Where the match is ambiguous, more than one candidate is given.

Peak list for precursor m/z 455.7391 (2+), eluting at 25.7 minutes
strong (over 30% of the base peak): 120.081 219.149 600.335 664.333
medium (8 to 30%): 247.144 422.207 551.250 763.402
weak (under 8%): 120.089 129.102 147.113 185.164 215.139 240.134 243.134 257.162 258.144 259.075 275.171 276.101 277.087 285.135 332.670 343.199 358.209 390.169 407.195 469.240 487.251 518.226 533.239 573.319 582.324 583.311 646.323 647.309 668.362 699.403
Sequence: FVLEM[+15.9949]QK (99%)
Chemical formula: C41H67N9O12S | Intensity explained: 96% | Backbone bonds with an ion: 6 of 6 | Measured neutral mass: 909.464 Da | Specificity: one end was not made by the enzyme | Order taken from the database: none
Marked peaks: {"imm(F)": 120.081, "y1-H2O": 129.102, "y1": 147.113, "LE-CO internal": 215.139, "a2": 219.149, "LE internal": 243.134, "b2": 247.144, "y2-H2O": 257.162, "y2-NH3": 258.144, "EM[+15.9949]-H2O internal": 259.075, "y2": 275.171, "M[+15.9949]Q internal": 276.101, "EM[+15.9949] internal": 277.087, "y5^2": 332.670, "y3-CH4SO": 358.209, "LEM[+15.9949] internal": 390.169, "y3": 422.207, "y4-CH4SO": 487.251, "LEM[+15.9949]Q internal": 518.226, "y4-H2O": 533.239, "y4": 551.250, "y5-CH4SO": 600.335, "y5-H2O": 646.323, "y5-NH3": 647.309, "y5": 664.333, "y6-CH4SO": 699.403, "y6": 763.402}

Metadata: Recorded for this sample: run type: standard; material: synthetic tryptic peptide pool. Which instrument and fragmentation? Orbitrap Fusion ETD and HCD. Sample: chemically synthesised peptides.